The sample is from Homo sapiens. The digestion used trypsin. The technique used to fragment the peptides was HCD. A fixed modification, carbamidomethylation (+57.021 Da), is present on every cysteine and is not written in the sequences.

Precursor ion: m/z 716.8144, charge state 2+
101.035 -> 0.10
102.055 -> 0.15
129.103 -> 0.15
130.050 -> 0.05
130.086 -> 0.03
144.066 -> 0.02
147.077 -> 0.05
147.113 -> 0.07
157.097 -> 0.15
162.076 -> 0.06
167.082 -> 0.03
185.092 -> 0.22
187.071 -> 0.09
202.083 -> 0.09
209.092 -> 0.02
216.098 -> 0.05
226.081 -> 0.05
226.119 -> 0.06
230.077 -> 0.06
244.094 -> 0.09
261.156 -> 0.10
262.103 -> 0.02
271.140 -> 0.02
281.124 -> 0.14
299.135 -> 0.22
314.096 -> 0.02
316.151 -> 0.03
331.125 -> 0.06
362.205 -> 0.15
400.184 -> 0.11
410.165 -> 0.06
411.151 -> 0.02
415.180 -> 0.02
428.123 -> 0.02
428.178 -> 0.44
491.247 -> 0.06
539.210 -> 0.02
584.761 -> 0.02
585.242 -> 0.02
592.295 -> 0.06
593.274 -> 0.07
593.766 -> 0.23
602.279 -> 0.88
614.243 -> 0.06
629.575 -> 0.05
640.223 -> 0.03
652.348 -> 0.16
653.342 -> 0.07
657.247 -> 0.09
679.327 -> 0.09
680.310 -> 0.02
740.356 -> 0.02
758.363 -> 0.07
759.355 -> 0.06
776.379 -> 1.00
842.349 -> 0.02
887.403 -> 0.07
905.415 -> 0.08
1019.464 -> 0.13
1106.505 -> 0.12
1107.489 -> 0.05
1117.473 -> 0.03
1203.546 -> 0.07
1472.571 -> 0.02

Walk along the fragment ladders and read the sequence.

The precursor appears at m/z 716.8144 with charge 2+; its neutral mass is 1431.614 Da.

y series read C-terminus first; origin at water plus a proton (19.018):
y1 147.113: +128.095 = K
y2 261.156: +114.043 = N
y3 362.205: +101.049 = T
y4 491.247: +129.042 = E
y5 592.295: +101.048 = T
y6 679.327: +87.032 = S
y7 776.379: +97.052 = P
y8 905.415: +129.036 = E
y9 1019.464: +114.049 = N
y10 1106.505: +87.041 = S
y11 1203.546: +97.041 = P
Remainder from the last y ion to MH+: 229.08 = perhaps D + N (order unknown)

b-ion ladder, read starting at the N-terminus, from a single proton (1.007):
b1 101.035: +100.028 = G with the terminal +43.01
b2 230.077: +129.042 = E
b ion 657.247: +427.170 = a gap that this step does not resolve

So the match is [Carbamyl]-GEPSNEPSTETNK, and its mass works out to 1431.611 Da.

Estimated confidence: firm, 99%
Peak assignments: b1 (101.035) | Imm-E (102.055) | y1-H2O (129.103) | y1-NH3 (130.086) | y1 (147.113) | int(PS-CO) (157.097) | int(PS-H2O) (167.082) | int(PS) (185.092) | a2 (202.083) | int(TN) (216.098) | int(NE-H2O) (226.081) | b2 (230.077) | int(NE) (244.094) | y2 (261.156) | a3 (299.135) | int(SNE) (331.125) | y3 (362.205) | int(EPST) (415.180) | int(EPSN) (428.178) | y4 (491.247) | y5 (592.295) | y11-H2O++ (593.274) | y11-NH3++ (593.766) | y11++ (602.279) | b6-NH3 (640.223) | b6 (657.247) | y6 (679.327) | y7-H2O (758.363) | y7-NH3 (759.355) | y7 (776.379) | y8-H2O (887.403) | y8 (905.415) | y9 (1019.464) | y10 (1106.505) | y11 (1203.546)